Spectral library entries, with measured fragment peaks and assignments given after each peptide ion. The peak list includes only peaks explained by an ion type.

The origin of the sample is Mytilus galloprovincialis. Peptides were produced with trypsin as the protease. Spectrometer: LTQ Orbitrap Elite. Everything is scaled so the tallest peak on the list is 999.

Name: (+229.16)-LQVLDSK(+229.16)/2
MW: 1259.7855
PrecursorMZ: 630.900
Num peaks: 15
230.170 999 tag ion
315.259 182 a(1)
343.254 230 b(1)
376.275 175 y(1)
443.316 50 a(2)
463.307 344 y(2)
471.311 236 b(2)
542.384 64 a(3)
570.381 135 b(3)
578.334 122 y(3)
683.460 87 b(4)
691.416 174 y(4)
790.485 146 y(5)
798.490 296 b(5)
918.539 106 y(6)
Confidence: 99%